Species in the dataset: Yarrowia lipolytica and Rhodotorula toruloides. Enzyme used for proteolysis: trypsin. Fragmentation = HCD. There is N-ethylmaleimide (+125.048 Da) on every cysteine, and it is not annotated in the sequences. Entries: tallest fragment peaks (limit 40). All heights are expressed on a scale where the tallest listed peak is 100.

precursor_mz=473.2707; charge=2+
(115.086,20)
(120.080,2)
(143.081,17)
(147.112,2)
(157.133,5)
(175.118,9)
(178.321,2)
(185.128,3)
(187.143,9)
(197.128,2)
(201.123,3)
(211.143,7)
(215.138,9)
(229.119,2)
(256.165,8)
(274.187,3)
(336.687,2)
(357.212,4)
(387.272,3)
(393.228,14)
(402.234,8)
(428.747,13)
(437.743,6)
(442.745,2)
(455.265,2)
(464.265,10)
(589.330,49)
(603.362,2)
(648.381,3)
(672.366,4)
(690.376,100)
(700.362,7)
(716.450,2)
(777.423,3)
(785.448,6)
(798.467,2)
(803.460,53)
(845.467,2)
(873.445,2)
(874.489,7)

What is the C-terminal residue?
That is arginine (R).

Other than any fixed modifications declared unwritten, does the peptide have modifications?
None to report.

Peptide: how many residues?
9 amino acid residues.

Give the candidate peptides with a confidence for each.
AALTDSLVR, probability 99%

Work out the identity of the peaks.
175.118 is y1 | 274.187 is y2 | 387.272 is y3 | 589.330 is y5 | 690.376 is y6 | 803.460 is y7 | 402.234 is y7++ | 874.489 is y8 | 143.081 is b2 | 256.165 is b3 | 357.212 is b4 | 336.687 is y6-H2O++ | 785.448 is y7-H2O | 393.228 is y7-H2O++ | 428.747 is y8-H2O++ | 115.086 is a2 | 464.265 is precursor-H2O++ | 157.133 is int(AL-CO) | 185.128 is int(AL) | 187.143 is int(LT-CO) | 197.128 is int(LT-H2O) | 201.123 is int(SL) | 215.138 is int(LT)

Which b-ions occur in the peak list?
b2, b3 and b4.